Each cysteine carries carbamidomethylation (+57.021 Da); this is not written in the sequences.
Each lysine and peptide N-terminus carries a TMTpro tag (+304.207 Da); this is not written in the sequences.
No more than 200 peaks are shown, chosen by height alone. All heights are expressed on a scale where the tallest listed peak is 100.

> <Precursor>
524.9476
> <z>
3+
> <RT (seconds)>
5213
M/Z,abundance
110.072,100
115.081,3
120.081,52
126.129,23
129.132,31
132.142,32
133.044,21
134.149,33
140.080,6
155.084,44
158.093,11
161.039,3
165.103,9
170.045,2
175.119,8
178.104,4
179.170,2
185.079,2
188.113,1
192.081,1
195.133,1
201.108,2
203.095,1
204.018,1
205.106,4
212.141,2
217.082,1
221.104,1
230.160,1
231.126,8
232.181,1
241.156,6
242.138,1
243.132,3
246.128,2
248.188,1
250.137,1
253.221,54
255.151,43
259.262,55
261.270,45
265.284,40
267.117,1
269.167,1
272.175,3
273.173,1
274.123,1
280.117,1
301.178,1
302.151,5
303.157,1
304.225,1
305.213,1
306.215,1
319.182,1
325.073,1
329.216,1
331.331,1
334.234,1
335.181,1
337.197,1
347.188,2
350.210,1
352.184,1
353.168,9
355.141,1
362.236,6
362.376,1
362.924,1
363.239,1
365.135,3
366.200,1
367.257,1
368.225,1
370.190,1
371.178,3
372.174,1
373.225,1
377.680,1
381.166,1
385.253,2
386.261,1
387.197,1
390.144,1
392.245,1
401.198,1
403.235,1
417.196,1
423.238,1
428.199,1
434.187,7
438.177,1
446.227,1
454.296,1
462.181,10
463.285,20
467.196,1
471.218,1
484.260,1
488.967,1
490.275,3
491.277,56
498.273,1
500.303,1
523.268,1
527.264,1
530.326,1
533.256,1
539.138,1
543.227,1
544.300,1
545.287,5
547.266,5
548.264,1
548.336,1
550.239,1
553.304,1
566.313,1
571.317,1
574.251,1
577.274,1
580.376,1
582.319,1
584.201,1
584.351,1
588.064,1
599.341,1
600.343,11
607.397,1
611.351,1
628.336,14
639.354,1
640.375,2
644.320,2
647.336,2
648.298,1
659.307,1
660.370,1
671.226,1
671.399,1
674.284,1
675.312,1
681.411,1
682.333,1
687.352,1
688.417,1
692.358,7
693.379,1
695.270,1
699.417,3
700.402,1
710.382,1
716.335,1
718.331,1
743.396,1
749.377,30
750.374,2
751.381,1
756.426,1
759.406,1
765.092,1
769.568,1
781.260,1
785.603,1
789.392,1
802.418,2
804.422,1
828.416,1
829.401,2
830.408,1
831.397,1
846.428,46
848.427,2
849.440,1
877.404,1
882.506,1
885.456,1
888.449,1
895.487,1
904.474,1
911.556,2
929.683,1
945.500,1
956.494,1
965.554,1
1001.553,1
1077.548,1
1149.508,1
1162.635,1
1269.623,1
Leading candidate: GEHVPGFCLPR - 0.99
Elemental formula: C64[13C]7H110N18[15N]2O18S
Calculated mass: 1571.8203 Da
Explained intensity: 54%
Bonds covered: 10 of 10
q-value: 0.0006
Residues the ladder does not order: none
Fragment ions: Imm-H 110.07, Imm-F 120.08, reporter ion 126.13, reporter ion 129.13, reporter ion 132.14, Imm-C(cam) 133.04, reporter ion 134.15, y1-NH3 158.09, y1 175.12, int. CL-CO 246.13, y2 272.18, int. CL 274.12, int. PGF 302.15, int. PGF+i 303.16, intact tag 305.21, intact tag+i 306.22, b1 362.24, b1+i 363.24, y3-NH3 368.23, int. CLP 371.18, y3 385.25, int. PGFC 462.18, a2 463.29, b2 491.28, y4 545.29, a3 600.34, b3 628.34, y5 692.36, y6 749.38, y6+i 750.37, y6+2i 751.38, y7-NH3 829.40, y7-NH3+i 830.41, y7 846.43, y8 945.50

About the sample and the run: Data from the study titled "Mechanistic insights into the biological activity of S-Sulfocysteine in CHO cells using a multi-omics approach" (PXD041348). The sample was sourced from Cricetulus griseus. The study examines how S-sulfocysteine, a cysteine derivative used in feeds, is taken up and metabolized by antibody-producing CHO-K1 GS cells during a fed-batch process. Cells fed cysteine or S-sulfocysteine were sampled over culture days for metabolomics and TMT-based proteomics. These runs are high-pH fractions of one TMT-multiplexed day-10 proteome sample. Sample conditions: run type: fraction series; strain: CHO-K1 GS; material: cells; extract: tryptic peptides, high pH reversed-phase fraction; fraction: fraction 3. Digest: trypsin. Mass spectrometer: timsTOF Pro.